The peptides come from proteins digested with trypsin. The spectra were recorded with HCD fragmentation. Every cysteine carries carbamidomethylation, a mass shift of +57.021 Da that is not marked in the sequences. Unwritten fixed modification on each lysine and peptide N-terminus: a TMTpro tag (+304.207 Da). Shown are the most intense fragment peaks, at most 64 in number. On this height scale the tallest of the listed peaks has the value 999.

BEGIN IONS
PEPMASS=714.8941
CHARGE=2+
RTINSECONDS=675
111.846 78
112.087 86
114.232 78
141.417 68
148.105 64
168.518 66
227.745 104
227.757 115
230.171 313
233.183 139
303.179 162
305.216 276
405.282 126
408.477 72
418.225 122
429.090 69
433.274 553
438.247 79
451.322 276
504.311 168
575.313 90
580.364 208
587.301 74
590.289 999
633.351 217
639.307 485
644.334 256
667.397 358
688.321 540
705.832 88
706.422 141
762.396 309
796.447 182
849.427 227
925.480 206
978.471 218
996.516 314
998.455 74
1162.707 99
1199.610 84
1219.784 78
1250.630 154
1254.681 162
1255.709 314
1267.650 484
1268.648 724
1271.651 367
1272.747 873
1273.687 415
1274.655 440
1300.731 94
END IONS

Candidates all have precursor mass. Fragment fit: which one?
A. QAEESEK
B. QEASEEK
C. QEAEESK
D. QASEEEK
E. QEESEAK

Candidate A.

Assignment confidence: very strong
Peak labels: [(451.322, "y1"), (580.364, "y2"), (667.397, "y3"), (796.447, "y4"), (925.480, "y5"), (996.516, "y6"), (433.274, "b1"), (504.311, "b2"), (633.351, "b3"), (762.396, "b4"), (849.427, "b5"), (978.471, "b6"), (405.282, "a1"), (305.216, "tag ion")]